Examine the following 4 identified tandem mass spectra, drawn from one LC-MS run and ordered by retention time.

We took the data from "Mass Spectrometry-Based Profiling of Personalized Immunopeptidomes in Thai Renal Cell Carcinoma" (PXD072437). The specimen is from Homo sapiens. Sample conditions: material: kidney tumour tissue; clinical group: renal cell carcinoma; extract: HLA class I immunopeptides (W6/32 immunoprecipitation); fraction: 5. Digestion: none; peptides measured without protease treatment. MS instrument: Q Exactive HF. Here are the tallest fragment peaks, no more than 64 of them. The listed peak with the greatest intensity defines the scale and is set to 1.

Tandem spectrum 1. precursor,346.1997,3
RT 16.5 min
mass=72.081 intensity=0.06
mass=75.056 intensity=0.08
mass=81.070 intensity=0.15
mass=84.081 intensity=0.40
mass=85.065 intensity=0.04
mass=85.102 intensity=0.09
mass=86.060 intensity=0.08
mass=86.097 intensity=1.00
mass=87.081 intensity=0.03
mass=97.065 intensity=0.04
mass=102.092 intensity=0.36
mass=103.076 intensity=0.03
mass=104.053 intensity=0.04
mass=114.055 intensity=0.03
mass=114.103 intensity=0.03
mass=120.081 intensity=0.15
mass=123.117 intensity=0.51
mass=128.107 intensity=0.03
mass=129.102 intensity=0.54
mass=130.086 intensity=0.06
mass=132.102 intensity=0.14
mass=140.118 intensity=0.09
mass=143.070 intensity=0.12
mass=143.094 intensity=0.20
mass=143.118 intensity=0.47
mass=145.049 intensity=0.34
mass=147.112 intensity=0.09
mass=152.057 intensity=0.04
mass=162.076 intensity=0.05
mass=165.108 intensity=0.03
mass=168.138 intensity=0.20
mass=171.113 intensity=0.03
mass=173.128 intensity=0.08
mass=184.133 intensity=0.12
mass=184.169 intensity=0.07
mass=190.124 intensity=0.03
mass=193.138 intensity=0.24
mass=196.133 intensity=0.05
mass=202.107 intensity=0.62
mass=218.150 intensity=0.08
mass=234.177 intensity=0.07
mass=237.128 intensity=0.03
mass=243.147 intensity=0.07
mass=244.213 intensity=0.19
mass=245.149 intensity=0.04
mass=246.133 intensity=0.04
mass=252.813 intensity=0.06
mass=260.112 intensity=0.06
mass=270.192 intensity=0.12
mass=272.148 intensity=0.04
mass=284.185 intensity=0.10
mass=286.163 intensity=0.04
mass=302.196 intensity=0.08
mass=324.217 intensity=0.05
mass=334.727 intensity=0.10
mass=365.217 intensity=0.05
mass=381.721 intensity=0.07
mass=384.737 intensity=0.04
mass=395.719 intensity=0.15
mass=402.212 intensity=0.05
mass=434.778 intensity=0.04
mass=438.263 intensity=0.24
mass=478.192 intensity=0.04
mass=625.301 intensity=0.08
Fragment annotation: 86.097: immonium L/I, 129.102: y1-H2O+, 143.118: a2+, 84.081: immonium K-NH3, 120.081: immonium F, 147.112: y1+, 218.150: y2+, 625.301: y5+, 130.086: y1-NH3+, 365.217: y3+, 104.053: immonium M, 171.113: b2+
Match: GILKEMFAK
How sure: 95%
Also possible: none
Neutral mass: 1035.577 Da

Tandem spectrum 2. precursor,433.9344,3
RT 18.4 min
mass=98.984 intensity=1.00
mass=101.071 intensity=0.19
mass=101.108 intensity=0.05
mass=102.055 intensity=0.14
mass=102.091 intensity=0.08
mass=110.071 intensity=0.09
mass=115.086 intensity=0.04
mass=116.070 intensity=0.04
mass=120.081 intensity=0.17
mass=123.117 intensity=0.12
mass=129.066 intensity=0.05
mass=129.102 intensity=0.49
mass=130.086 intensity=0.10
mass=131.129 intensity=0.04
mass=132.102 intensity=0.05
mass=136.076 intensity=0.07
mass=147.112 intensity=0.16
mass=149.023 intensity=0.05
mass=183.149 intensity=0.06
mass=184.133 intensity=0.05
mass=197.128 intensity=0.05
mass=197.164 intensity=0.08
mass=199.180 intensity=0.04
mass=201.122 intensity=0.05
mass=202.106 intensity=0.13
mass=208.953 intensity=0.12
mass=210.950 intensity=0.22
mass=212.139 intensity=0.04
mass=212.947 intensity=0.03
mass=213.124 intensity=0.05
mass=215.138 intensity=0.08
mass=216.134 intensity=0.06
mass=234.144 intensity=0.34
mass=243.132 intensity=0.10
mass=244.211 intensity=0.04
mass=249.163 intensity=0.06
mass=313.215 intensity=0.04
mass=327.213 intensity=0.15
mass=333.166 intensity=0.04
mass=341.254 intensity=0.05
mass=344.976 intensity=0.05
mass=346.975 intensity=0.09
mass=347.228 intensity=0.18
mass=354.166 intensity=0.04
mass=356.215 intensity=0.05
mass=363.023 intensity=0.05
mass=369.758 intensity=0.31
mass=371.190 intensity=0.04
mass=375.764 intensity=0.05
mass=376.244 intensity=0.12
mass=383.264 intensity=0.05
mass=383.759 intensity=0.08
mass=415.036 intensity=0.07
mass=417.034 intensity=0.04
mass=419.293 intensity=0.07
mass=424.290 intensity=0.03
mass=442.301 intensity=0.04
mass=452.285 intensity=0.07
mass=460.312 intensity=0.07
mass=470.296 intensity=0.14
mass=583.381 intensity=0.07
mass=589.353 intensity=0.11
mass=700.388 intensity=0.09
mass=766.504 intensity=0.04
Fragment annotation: 129.102: y1-H2O+, 234.144: y2+, 101.071: immonium Q, 347.228: y3+, 147.112: y1+, 470.296: b4+, 102.055: immonium E, 589.353: y5+, 130.086: y1-NH3+, 700.388: y6-NH3+, 583.381: b5+, 460.312: y4+, 452.285: b4-H2O+, 216.134: y2-H2O+, 101.108: a1+, 341.254: b3+, 356.215: internal IEL, 442.301: y4-H2O+, 371.190: internal ELQ
Match: KVIELQEIISK
How sure: 99%
Also possible: none
Neutral mass: 1298.781 Da

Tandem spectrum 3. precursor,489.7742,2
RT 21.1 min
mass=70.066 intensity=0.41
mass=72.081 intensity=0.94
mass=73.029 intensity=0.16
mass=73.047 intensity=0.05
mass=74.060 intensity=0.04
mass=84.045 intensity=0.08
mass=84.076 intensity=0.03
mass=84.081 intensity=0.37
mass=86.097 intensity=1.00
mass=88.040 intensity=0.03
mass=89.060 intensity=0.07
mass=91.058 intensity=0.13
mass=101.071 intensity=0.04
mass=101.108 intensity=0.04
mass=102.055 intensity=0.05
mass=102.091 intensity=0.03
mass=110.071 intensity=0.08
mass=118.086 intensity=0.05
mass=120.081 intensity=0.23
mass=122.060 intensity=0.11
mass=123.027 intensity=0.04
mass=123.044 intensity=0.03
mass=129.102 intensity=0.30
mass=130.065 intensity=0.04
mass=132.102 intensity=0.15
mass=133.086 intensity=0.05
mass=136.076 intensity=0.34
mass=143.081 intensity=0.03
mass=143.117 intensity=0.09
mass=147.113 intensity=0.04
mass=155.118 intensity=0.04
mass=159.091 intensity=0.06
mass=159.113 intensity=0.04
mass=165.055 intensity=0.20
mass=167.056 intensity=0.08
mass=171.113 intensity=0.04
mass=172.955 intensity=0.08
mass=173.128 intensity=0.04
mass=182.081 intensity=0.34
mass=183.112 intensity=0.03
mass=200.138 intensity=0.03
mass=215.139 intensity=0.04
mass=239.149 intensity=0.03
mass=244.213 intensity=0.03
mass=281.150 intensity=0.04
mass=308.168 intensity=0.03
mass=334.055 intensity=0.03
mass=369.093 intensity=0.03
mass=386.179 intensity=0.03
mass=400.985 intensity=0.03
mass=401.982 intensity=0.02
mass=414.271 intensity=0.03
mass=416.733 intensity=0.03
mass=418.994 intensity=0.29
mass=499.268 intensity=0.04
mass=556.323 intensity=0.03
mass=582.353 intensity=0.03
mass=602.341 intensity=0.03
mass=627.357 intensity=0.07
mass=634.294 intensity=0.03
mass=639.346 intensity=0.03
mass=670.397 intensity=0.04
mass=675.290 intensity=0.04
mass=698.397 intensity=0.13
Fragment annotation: 86.097: immonium L/I, 72.081: immonium V, 84.081: immonium K-NH3, 136.076: immonium Y, 182.081: y1+, 698.397: b7+, 143.117: internal LG-CO, 627.357: b6+, 159.091: immonium W, 281.150: y2+, 101.108: a1+, 171.113: internal LG, 386.179: internal GWAA, 143.081: internal AA, 183.112: b2-NH3+, 200.138: b2+, 556.323: b5+
Match: KALGWAAVY
How sure: 95%
Also possible: none
Neutral mass: 977.534 Da

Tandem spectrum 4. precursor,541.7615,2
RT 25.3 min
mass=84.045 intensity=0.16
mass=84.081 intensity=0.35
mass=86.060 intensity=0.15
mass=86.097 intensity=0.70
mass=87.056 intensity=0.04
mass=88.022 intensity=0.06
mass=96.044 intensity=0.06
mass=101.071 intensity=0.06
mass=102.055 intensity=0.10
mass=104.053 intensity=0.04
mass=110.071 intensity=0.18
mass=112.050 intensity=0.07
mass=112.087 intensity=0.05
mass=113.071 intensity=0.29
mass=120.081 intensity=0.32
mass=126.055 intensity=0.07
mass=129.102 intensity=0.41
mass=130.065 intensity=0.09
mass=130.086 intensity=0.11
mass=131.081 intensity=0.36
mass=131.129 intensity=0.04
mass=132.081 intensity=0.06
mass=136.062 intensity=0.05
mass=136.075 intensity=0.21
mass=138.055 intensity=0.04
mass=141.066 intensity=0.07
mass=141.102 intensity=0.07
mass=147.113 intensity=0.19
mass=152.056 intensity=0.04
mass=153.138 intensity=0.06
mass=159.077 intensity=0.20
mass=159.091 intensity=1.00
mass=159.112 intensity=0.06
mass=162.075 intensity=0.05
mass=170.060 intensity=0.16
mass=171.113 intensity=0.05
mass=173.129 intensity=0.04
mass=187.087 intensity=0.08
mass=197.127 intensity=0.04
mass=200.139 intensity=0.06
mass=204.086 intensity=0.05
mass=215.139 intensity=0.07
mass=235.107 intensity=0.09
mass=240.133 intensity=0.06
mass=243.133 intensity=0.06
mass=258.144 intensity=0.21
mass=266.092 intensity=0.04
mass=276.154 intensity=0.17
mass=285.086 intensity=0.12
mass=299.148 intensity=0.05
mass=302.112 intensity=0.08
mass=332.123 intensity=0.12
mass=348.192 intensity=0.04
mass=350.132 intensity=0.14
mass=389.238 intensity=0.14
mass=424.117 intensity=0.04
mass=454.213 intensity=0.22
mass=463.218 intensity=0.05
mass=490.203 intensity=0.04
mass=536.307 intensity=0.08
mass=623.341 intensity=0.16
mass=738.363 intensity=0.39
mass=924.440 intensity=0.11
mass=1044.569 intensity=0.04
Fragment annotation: 159.091: immonium W, 86.097: immonium L/I, 129.102: y1-H2O+, 738.363: y6+, 131.081: a2+, 84.081: immonium K-NH3, 120.081: immonium F, 454.213: y7-NH3++, 258.144: y2-H2O+, 159.077: b2+, 147.113: y1+, 276.154: y2+, 623.341: y5+, 84.045: immonium E-H2O, 350.132: internal DSF, 389.238: y3+, 332.123: internal DSF-H2O, 924.440: y7+, 130.086: y1-NH3+, 102.055: immonium E, 235.107: internal SF, 302.112: internal WD, 536.307: y4+, 141.066: b2-H2O+, 215.139: internal LE-CO, 243.133: internal LE, 463.218: internal DSFL, 348.192: internal SFL
Match: GTWDSFLEK
How sure: 99%
Also possible: none
Neutral mass: 1081.508 Da